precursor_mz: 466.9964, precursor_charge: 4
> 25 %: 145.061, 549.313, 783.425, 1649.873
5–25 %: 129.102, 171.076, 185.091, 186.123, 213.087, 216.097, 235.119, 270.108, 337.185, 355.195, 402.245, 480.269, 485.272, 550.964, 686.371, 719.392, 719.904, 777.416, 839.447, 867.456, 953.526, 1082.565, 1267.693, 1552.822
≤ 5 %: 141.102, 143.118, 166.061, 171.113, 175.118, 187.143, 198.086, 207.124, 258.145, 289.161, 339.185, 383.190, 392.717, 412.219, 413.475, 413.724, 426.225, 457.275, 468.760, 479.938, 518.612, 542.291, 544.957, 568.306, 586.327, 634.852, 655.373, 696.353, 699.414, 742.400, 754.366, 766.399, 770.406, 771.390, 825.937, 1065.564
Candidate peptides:
- SGAPDGIGKEGIPHFLNR - 0.99
Chemical formula: C82H129N25O25
Backbone bonds with an ion: 12 of 17
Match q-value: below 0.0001
Source protein: Hcy-binding domain-containing protein (SMACR_01479, A0A8S8ZT91)
Protein positions: 81-98
Taxon: Sordaria macrospora
Fragment matches:
y6 783.425
b2 145.061
y4 549.313
y15 1649.873
y5 686.371
y11 1267.693
int(PDG) 270.108
y8 953.526
int(PD) 213.087
int(PH) 235.119
y3 402.245
y14 1552.822
b3 216.097
int(GK) 186.123
int(PD-CO) 185.091
y1 175.118
int(GI-CO) 143.118
int(PDGI) 383.190
y6-NH3 766.399
int(PH-CO) 207.124
y2 289.161
int(KE) 258.145
int(PDGIGK) 568.306
b3-H2O 198.086
y13+++ 479.938
int(GI) 171.113
y8-NH3++ 468.760

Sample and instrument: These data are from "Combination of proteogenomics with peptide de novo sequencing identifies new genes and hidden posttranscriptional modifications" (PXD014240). Species of origin: Sordaria macrospora. Sample details: strain: R19027 (wild type); genotype: wild type; genome: PRJNA391581; material: mycelium; time: 7 days; medium: BMM liquid medium; method: trypsin digestion, pH 8. Proteolysis was carried out with trypsin.